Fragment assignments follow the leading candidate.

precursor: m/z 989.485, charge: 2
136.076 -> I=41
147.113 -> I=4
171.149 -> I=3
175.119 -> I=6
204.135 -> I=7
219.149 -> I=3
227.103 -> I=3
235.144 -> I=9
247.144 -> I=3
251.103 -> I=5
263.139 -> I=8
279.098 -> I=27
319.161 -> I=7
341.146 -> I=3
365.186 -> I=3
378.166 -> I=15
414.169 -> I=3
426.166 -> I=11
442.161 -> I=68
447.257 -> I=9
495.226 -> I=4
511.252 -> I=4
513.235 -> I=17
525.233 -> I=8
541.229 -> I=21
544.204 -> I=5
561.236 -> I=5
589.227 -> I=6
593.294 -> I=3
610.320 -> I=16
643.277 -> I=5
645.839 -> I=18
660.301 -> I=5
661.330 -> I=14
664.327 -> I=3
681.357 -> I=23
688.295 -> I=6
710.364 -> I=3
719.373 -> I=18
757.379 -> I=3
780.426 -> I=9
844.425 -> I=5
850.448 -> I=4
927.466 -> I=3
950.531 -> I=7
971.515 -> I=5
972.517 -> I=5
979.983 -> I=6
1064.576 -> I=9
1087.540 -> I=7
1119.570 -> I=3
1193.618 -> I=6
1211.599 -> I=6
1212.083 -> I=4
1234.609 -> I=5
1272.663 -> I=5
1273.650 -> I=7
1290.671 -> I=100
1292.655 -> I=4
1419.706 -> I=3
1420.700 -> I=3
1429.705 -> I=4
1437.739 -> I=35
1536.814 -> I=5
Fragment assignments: imm(Y) = 136.076 | y1 = 147.113 | y2 = 204.135 | int(VF-CO) = 219.149 | int(PE) = 227.103 | int(YV-CO) = 235.144 | int(VF) = 247.144 | a2 = 251.103 | int(YV) = 263.139 | b2 = 279.098 | y3 = 319.161 | int(PEN) = 341.146 | int(DYV) = 378.166 | a3 = 414.169 | b3 = 442.161 | y4 = 447.257 | int(PENGL) = 511.252 | a4 = 513.235 | int(DYVF) = 525.233 | b4 = 541.229 | y5-NH3 = 593.294 | y5 = 610.320 | y12++ = 645.839 | a5 = 660.301 | y6-NH3 = 664.327 | y6 = 681.357 | b5 = 688.295 | y13-H2O++ = 710.364 | y13++ = 719.373 | y7 = 780.426 | y9 = 950.531 | y10 = 1064.576 | y11 = 1193.618 | y12-H2O = 1272.663 | y12-NH3 = 1273.650 | y12 = 1290.671 | y13-NH3 = 1420.700 | y13 = 1437.739 | y14 = 1536.814
What it could be:
1. YDYVFPENGLVAYKDGK (0.99)
PTMs: none
Theoretical neutral mass: 1976.9520 Da
Matched intensity: 81%
Cleavages seen: 14 of 16
Protein's organism: Mus musculus

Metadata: This one is from Mus musculus. Recorded for this sample: strain: C57BL/6; material: jejunum enterocytes. Enzyme: trypsin. Fragmentation was carried out by HCD.